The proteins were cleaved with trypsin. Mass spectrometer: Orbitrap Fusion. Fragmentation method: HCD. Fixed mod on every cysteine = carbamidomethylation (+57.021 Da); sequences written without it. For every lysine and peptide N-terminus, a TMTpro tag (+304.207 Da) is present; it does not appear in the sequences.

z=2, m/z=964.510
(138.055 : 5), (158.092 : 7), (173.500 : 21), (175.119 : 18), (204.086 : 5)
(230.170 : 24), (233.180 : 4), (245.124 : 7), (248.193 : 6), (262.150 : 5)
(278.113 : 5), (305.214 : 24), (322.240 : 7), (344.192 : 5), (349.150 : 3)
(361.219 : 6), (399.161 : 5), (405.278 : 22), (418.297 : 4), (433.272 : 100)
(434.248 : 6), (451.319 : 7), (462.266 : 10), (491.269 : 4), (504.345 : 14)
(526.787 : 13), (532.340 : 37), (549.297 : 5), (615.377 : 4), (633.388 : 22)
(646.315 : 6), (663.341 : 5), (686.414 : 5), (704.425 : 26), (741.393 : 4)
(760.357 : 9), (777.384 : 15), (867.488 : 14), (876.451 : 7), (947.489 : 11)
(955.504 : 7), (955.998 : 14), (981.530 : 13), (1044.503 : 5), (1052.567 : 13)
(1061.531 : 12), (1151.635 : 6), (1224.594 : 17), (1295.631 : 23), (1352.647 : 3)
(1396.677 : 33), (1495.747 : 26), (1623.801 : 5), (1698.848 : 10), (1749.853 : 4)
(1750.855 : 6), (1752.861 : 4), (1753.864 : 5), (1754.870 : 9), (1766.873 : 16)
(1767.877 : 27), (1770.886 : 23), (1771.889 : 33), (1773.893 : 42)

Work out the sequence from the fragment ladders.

Precursor neutral mass is 1927.005 Da (m/z 964.510, charge state 2+).

The y-ion series, read from the C-terminus, with a start of 19.018 (water plus a proton):
y1 175.119: +156.101 = R
y2 262.150: +87.031 = S
y3 361.219: +99.069 = V
y4 462.266: +101.047 = T
y5 549.297: +87.031 = S
y6 663.341: +114.044 = N
y7 777.384: +114.043 = N
y8 876.451: +99.067 = V
y9 947.489: +71.038 = A
y10 1061.531: +114.042 = N
y11 1224.594: +163.063 = Y
y12 1295.631: +71.037 = A
y13 1396.677: +101.046 = T
y14 1495.747: +99.070 = V
From the final y ion to the full peptide (MH+): 432.27 = Q with the terminal +304.21

b series | from N-terminus | start H+ (1.007):
b1 433.272: +432.265 = Q with the terminal +304.21
b2 532.340: +99.068 = V
b3 633.388: +101.048 = T
b4 704.425: +71.037 = A
b5 867.488: +163.063 = Y
b6 981.530: +114.042 = N
b7 1052.567: +71.037 = A
b8 1151.635: +99.068 = V

QVTAYNAVNNSTVSR matches; calculated mass 1927.008 Da.

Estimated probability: 0.99
Peak annotations:
mz,ion
158.092,y1-NH3
175.119,y1
245.124,y2-NH3
262.150,y2
278.113,internal YN
305.214,intact tag
344.192,y3-NH3
349.150,internal AYN
361.219,y3
405.278,a1
433.272,b1
462.266,y4
504.345,a2
532.340,b2
549.297,y5
615.377,b3-H2O
633.388,b3
646.315,y6-NH3
663.341,y6
686.414,b4-H2O
704.425,b4
760.357,y7-NH3
777.384,y7
867.488,b5
876.451,y8
947.489,y9
955.504,parent-H2O++
955.998,parent-NH3++
981.530,b6
1044.503,y10-NH3
1052.567,b7
1061.531,y10
1151.635,b8
1224.594,y11
1295.631,y12
1396.677,y13
1495.747,y14